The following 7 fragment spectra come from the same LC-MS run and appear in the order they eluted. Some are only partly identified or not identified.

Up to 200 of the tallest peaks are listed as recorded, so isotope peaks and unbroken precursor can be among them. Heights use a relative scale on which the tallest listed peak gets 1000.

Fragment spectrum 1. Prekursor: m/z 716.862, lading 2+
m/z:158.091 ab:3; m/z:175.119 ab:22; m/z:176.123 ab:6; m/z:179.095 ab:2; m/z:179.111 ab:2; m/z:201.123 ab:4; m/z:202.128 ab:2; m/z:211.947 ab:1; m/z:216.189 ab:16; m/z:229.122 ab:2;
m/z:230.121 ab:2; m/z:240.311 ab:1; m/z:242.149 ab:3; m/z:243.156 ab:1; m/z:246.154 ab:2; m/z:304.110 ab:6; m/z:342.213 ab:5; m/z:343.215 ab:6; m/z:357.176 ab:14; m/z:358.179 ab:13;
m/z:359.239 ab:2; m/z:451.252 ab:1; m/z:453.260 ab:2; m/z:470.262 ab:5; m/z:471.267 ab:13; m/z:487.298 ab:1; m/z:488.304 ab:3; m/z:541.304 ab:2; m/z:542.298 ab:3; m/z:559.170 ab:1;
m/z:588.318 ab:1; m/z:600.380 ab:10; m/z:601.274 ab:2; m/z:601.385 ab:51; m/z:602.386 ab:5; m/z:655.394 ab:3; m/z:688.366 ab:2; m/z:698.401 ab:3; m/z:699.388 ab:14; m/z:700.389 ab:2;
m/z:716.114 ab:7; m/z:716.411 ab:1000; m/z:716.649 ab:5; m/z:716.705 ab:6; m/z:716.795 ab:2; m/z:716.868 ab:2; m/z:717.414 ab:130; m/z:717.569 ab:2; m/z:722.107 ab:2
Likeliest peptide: not identified

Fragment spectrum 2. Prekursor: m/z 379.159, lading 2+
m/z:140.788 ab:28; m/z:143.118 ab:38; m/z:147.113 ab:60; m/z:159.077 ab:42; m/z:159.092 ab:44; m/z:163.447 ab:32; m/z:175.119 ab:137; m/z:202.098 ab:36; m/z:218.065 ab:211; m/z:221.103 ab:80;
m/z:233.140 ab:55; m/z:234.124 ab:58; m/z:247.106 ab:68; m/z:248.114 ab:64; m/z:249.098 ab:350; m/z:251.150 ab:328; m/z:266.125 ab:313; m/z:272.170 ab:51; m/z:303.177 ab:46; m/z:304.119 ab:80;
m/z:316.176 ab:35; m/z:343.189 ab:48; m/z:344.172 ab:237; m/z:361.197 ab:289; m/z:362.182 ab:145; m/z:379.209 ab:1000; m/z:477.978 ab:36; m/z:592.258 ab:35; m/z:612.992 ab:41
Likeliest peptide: unassigned

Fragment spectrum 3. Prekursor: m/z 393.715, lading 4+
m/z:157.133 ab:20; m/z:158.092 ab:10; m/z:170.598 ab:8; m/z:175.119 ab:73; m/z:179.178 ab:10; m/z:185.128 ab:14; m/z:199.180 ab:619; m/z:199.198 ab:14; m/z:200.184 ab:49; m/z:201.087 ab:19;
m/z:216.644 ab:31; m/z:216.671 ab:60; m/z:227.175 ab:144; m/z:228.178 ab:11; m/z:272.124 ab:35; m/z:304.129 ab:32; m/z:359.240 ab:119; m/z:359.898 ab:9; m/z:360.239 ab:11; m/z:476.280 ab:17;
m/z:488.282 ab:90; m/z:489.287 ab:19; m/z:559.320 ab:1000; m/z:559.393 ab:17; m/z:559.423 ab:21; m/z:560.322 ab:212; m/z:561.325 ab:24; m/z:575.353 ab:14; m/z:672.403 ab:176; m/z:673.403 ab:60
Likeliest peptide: LIRSEDGEIVSTPR
Chance of being right: 0.90
Explained intensity: 81%; Bonds covered: 4 of 13
Identified fragments:
158.092	y1-NH3
175.119	y1
199.180	a2
200.184	a2 M+1
227.175	b2
228.178	b2 M+1
559.320	y5
560.322	y5 M+1
561.325	y5 M+2
672.403	y6
673.403	y6 M+1

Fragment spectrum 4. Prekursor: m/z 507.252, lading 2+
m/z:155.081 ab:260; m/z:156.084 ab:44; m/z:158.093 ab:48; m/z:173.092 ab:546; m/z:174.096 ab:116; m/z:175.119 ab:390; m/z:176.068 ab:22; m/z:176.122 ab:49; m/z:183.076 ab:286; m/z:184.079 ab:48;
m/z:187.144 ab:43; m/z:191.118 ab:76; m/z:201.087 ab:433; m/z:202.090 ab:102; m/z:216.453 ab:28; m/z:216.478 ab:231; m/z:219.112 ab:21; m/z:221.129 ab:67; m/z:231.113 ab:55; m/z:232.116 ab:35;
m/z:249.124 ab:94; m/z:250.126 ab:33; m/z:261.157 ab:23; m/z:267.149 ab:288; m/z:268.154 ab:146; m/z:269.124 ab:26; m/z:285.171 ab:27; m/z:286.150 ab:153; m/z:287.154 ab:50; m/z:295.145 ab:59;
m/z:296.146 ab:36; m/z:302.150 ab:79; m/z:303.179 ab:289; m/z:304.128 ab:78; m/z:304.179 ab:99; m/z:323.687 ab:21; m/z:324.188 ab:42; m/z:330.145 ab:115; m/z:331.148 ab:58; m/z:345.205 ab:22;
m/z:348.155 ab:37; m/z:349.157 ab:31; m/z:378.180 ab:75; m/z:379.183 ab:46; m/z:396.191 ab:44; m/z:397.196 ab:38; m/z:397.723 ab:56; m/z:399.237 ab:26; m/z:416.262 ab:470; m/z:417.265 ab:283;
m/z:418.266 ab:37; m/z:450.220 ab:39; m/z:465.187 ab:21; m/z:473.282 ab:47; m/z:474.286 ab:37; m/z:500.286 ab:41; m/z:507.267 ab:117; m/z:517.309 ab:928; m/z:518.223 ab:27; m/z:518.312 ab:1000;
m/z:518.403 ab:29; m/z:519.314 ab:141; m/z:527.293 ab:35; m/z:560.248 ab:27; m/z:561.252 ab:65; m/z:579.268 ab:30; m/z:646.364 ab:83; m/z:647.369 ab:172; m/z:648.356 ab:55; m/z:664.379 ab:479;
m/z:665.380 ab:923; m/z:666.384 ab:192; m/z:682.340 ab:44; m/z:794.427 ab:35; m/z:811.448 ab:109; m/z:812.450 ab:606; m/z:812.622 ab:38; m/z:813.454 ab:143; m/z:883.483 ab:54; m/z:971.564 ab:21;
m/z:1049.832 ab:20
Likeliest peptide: not identified
A peptide near this m/z would explain some peaks: EAFFTIQR/2 at m/z 506.27, with y1 175.119, b2 201.087, y2 303.179, b3 348.155, y3 416.262, y4 517.309, y5 664.379, y6 811.448

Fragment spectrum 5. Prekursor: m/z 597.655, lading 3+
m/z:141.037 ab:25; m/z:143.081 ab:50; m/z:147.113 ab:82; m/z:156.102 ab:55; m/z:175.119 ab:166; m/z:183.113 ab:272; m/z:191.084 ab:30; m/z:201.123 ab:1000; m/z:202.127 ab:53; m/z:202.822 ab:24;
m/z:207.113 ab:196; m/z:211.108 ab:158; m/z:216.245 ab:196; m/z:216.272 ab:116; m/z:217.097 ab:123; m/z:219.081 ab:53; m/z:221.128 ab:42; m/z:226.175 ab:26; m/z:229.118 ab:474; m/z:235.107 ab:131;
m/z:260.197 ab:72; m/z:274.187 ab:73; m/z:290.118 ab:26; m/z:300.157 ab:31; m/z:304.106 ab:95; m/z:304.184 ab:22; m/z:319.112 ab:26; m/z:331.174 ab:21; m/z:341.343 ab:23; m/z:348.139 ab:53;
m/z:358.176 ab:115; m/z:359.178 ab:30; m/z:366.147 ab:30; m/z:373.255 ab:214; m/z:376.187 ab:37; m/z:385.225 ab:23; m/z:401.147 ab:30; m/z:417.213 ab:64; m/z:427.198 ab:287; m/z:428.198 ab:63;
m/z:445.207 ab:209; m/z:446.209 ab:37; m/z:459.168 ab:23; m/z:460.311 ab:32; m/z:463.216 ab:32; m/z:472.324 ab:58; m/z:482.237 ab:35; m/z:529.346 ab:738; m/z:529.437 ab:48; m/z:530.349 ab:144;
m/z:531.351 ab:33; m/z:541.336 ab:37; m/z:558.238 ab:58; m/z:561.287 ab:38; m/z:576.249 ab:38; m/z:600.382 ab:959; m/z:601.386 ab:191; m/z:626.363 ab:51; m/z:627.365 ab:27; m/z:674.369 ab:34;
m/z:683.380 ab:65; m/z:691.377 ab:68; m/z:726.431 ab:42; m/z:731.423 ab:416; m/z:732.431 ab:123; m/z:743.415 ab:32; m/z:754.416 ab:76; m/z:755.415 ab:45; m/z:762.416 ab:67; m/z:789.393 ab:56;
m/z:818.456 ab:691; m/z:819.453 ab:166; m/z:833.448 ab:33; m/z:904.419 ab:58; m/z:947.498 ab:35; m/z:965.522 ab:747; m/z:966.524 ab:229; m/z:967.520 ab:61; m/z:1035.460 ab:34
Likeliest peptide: KLALDMATNAAC(+57.02)ASLLK
Chance of being right: 0.90
Explained intensity: 4%; Bonds covered: 9 of 16
Identified fragments:
147.113	y1
260.197	y2
460.311	y4
541.336	b5
691.377	y6
743.415	b7
762.416	y7
833.448	y8
947.498	y9

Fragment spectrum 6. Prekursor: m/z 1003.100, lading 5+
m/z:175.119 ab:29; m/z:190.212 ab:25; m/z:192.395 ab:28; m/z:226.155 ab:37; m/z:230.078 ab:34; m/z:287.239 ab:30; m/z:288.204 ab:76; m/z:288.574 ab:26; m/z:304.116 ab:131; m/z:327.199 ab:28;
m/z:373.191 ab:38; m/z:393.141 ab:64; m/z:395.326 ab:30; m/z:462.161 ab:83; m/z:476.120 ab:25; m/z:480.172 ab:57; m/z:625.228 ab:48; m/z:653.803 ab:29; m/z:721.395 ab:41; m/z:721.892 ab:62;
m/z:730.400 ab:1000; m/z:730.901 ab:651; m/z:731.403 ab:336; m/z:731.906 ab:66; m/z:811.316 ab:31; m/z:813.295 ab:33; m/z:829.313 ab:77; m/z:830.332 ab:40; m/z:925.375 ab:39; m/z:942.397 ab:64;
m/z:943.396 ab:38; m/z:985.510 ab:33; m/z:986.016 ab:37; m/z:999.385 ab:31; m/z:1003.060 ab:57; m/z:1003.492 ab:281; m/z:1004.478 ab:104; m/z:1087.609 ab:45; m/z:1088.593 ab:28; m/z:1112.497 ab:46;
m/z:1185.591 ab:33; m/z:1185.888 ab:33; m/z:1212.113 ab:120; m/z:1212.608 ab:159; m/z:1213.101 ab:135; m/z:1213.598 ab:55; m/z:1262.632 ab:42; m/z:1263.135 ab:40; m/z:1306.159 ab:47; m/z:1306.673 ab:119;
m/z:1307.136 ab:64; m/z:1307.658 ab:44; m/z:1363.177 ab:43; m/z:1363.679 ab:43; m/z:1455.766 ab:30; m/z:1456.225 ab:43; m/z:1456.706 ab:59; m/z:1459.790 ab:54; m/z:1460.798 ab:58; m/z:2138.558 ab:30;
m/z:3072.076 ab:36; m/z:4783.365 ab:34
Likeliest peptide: no confident match

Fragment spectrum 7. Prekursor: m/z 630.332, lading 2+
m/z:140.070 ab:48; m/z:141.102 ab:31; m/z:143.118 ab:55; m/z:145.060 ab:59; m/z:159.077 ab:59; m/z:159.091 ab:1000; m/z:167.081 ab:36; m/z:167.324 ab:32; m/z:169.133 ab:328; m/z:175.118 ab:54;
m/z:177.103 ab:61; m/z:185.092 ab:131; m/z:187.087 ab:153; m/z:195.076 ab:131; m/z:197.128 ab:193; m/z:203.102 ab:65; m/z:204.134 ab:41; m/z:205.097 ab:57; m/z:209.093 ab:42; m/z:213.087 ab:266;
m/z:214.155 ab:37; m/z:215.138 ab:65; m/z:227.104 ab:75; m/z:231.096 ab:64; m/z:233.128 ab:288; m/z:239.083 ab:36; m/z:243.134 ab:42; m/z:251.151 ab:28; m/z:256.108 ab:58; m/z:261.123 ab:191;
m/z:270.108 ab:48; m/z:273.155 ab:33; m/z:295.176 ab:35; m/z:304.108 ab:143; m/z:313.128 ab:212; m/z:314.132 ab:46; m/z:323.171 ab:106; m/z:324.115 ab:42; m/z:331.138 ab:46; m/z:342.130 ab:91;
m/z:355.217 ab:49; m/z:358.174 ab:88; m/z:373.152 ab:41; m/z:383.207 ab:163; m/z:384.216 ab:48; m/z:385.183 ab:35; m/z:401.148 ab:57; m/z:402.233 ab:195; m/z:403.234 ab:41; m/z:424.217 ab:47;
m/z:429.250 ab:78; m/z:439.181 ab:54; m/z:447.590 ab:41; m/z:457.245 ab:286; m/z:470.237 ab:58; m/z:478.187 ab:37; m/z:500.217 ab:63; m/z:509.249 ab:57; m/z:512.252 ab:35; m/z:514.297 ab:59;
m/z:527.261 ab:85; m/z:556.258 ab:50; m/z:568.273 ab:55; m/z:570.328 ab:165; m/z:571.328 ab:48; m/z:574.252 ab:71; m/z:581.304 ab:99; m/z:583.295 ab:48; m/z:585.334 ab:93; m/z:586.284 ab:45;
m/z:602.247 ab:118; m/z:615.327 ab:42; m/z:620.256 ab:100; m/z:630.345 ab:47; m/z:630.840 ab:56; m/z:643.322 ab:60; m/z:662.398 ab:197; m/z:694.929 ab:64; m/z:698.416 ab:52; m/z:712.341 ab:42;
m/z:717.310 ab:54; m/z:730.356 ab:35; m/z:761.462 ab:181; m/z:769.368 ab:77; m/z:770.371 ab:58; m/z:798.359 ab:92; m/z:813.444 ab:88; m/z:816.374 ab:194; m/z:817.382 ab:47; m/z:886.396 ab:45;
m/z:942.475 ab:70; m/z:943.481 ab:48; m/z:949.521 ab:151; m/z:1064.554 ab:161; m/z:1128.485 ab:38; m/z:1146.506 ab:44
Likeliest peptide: GFLEDLAPLER
Chance of being right: 0.90
Explained intensity: 7%; Bonds covered: 6 of 10
Identified fragments:
175.118	y1
177.103	a2
187.087	b2-H2O
205.097	b2
514.297	y4
585.334	y5
698.416	y6
813.444	y7
Probably co-isolated: VPDGMVGFIIGR/2 at m/z 630.84, with b2 197.128, b5 500.217, y6 662.398, y7 761.462, y9 949.521, y10 1064.554

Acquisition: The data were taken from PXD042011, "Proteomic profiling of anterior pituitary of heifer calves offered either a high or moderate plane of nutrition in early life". Organism: Bos taurus. Recorded for this sample: material: anterior pituitary; time: 21 weeks of age. The protease here was trypsin. Measured on Q Exactive HF (HCD).